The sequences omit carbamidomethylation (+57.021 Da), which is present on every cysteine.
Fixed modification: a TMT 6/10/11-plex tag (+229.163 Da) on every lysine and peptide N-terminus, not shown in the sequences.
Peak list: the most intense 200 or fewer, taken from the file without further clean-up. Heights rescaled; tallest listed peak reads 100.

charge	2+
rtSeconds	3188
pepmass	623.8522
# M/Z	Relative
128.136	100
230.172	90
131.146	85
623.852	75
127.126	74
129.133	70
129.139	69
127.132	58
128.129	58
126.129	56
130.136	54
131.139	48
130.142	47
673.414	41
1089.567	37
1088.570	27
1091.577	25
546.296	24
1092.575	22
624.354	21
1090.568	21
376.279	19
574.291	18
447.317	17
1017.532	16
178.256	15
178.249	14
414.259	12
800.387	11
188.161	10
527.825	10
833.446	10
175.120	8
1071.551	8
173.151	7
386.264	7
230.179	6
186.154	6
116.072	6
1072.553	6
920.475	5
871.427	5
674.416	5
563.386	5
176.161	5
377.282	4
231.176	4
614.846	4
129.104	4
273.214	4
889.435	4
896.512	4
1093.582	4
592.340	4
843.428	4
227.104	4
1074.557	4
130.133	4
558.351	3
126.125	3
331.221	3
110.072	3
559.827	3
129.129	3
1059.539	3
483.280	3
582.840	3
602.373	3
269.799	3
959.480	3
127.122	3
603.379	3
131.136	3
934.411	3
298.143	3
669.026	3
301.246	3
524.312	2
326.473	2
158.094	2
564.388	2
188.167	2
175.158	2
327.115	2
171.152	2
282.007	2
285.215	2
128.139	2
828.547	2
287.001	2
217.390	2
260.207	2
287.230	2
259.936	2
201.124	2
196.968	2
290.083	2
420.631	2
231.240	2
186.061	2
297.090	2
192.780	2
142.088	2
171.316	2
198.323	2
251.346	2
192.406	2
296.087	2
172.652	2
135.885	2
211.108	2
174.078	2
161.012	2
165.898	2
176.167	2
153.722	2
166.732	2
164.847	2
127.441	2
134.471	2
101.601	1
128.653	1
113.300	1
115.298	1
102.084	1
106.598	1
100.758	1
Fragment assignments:
m/z 126.125: tag reporter
m/z 126.129: tag reporter
m/z 127.122: tag reporter
m/z 127.126: tag reporter
m/z 127.132: tag reporter
m/z 128.129: tag reporter
m/z 128.136: tag reporter
m/z 128.139: tag reporter
m/z 129.129: tag reporter
m/z 129.133: tag reporter
m/z 129.139: tag reporter
m/z 130.133: tag reporter
m/z 130.136: tag reporter
m/z 130.142: tag reporter
m/z 131.136: tag reporter
m/z 131.139: tag reporter
m/z 131.146: tag reporter
m/z 230.172: tag ion
m/z 231.176: tag ion isotope
m/z 298.143: int PEA
m/z 376.279: y1
m/z 377.282: y1 isotope
m/z 386.264: a2
m/z 414.259: b2
m/z 447.317: y2
m/z 546.296: a3
m/z 558.351: y3-H2O
m/z 574.291: b3
m/z 614.846: precursor-H2O++
m/z 623.852: precursor++
m/z 624.354: precursor++ isotope
m/z 673.414: y4
m/z 674.416: y4 isotope
m/z 800.387: b5
m/z 833.446: y5
m/z 843.428: a6
m/z 871.427: b6
m/z 920.475: y6
Sequence: PSCPEAK (0.95)
Modified residues: only the fixed ones
Calculated monoisotopic mass: 1245.6793 Da
Share of listed intensity explained: 73%
Backbone bonds with an ion: 5 of 6
Source protein: Molecular chaperone Hsp90 (Dhaf_2350, B8FTE7)
Protein's organism: Desulfitobacterium hafniense
Order not shown by the fragments: P4-E5

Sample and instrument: The sample material stems from Desulfitobacterium hafniense DCB-2. The sample: strain: DCB-2; material: cells; extract: OFF-Gel peptide fraction; fraction: 07. Proteolytic enzyme: trypsin. Spectra were recorded on Orbitrap Fusion Lumos using HCD fragmentation.